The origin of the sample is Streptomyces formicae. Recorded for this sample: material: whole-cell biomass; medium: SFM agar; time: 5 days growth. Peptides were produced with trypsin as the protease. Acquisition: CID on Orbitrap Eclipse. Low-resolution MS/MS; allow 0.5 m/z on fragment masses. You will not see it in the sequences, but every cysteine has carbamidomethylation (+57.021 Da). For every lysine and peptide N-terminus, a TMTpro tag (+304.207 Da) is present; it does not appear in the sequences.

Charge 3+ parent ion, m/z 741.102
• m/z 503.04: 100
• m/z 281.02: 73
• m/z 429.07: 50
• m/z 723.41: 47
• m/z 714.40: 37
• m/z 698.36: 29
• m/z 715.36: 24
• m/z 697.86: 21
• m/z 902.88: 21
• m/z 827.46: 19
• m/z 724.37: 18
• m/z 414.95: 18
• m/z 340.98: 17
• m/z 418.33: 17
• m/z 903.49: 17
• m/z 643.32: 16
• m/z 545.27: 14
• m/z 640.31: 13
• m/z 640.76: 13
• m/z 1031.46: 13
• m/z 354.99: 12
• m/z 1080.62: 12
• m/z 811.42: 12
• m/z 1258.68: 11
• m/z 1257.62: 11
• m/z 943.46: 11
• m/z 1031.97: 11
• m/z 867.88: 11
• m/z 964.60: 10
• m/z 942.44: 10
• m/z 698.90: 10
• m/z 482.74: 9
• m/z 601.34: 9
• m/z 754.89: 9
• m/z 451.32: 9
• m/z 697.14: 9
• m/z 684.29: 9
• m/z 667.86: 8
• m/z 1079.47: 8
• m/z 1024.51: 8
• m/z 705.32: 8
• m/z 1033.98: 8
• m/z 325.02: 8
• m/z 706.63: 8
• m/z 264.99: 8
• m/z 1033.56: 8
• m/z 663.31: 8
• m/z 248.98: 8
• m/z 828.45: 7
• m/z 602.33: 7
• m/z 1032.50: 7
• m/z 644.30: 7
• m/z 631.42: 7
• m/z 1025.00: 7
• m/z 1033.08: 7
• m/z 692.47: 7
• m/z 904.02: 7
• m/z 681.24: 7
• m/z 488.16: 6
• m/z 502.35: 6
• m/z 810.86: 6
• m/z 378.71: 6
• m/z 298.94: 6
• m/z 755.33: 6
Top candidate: LPQLADSLDHILLALER
Certainty: 0.99
Modified residues: only the fixed ones | Formula: C94[13C]7H170N24[15N]2O29 | Calculated monoisotopic mass: 2220.2803 Da | Intensity explained: 28% | Cleavages seen: 11 of 16 | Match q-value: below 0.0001 | Residues the ladder does not order: P2-Q3, A5-D6, S7-L8, H10-I11, L15-E16
Matched peaks: {"b4 2+": 378.71, "b1": 418.33, "y8 2+": 482.74, "y4": 488.16, "y5": 601.34, "y11-H2O 2+": 631.42, "y11 2+": 640.31, "b3": 643.32, "b3 isotope": 644.30, "y12 2+ or b10 2+": 697.86, "y6": 714.40, "b11 2+": 754.89, "b12 2+": 811.42, "y7 or b5": 827.46, "b13 2+": 867.88, "b14 2+": 903.49, "b6": 942.44, "y8": 964.60, "b16 2+": 1024.51, "y9": 1079.47, "b9": 1257.62}